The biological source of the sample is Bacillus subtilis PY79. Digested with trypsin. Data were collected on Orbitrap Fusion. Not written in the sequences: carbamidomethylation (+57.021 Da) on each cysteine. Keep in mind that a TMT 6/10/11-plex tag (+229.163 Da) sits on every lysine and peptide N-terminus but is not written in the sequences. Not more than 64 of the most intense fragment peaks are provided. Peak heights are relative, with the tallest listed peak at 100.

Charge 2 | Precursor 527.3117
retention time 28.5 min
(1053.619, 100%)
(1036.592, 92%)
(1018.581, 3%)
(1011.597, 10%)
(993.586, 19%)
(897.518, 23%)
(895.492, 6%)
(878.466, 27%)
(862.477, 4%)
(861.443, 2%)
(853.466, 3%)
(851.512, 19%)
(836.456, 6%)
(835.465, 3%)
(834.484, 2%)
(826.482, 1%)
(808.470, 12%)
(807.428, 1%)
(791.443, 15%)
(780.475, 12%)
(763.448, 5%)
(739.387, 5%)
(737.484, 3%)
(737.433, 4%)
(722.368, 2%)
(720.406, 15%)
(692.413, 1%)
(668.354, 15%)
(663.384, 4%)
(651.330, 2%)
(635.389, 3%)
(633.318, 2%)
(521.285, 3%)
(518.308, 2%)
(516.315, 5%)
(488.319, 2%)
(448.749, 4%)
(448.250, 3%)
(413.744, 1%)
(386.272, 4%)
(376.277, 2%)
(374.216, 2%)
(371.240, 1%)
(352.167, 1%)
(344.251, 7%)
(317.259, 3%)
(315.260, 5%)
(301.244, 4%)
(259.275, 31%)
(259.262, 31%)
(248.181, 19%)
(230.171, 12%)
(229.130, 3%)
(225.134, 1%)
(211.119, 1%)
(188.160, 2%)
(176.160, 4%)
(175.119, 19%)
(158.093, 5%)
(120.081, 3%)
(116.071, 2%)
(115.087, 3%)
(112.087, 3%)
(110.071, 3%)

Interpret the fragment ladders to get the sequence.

The 2+ precursor ion, m/z 527.3117, has neutral mass 1052.609 Da.

y ions in order from the C-terminus, measured from water plus a proton (19.018):
y1 175.119: +156.101 = R
y 374.216: +199.097 = possibly A + Q
y 521.285: +147.069 = F
y 668.354: +147.069 = F
Subtracting the last y ion from MH+: 385.26 = R with the terminal +229.16

b ladder (N-terminus first), start = proton (1.007):
b1 386.272: +385.265 = R with the terminal +229.16
b 737.433: +351.161 = a gap (residues unknown)
b 808.470: +71.037 = A
MH+ minus water minus the last b ion: 227.14 = possibly A + R, or L/I + N, or Q + V

The complement of y 374.216 lies 57.03 from b 737.433: G
The complement of y 175.119 lies 71.03 from b 808.470: A

The assignment is RFFGAAR, and calculation gives its mass as 1052.608 Da.

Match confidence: very strong
Fragment assignments:
| m/z | ion |
|---|---|
| 175.119 | y1 |
| 374.216 | y4 |
| 521.285 | y5 |
| 668.354 | y6 |
| 386.272 | b1 |
| 737.433 | b4 |
| 808.470 | b5 |
| 158.093 | y1-17 |
| 229.130 | y2-17 |
| 651.330 | y6-17 |
| 516.315 | b2-17 |
| 663.384 | b3-17 |
| 720.406 | b4-17 |
| 791.443 | b5-17 |
| 862.477 | b6-17 |
| 780.475 | a5 |
| 518.308 | p-18^2 |
| 1053.619 | p |
| 112.087 | imm R-17 |
| 120.081 | imm F |
| 230.171 | cleaved tag |